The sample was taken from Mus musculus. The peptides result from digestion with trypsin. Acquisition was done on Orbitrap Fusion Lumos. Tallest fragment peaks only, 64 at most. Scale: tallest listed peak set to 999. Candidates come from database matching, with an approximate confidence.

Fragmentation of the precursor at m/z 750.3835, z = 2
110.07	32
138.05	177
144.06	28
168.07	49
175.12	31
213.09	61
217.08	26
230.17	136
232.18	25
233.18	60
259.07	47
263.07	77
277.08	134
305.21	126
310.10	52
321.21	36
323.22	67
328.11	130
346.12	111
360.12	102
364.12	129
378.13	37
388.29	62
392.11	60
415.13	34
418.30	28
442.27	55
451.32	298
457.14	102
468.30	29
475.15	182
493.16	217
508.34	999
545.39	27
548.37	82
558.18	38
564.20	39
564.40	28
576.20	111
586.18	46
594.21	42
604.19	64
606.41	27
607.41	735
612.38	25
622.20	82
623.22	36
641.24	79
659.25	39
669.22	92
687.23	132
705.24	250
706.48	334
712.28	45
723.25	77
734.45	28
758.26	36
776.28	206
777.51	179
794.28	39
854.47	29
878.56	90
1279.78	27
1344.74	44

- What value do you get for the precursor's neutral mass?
  First m/z − 1.00728, then × 2: 1498.752 Da.

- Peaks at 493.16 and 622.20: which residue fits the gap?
  A gap of 129.04 fits glutamate (E), residue mass 129.04.

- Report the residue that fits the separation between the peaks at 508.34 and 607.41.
  The step is 99.07; valine (V) has residue mass 99.07 and matches it.

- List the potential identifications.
  1. (+42.01)-STDM(+15.99)ETAVVGK(+304.21) 0.99

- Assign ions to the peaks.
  {"y1": 451.32, "y2": 508.34, "y3": 607.41, "y4": 706.48, "y5": 777.51, "y6": 878.56, "b3": 346.12, "b4": 493.16, "b5": 622.20, "b6": 723.25, "b7": 794.28, "b2-H2O": 213.09, "b3-H2O": 328.11, "b4-H2O": 475.15, "b5-H2O": 604.19, "b6-CH4SO": 659.25, "b6-H2O": 705.24, "b7-H2O": 776.28, "a5": 594.21, "TD internal": 217.08, "M(+15.99)E-H2O internal": 259.07, "DM(+15.99) internal": 263.07, "M(+15.99)E internal": 277.08, "M(+15.99)ET-H2O internal": 360.12, "TDM(+15.99) internal": 364.12, "M(+15.99)ET internal": 378.13, "DM(+15.99)E internal": 392.11, "cleaved tag": 305.21}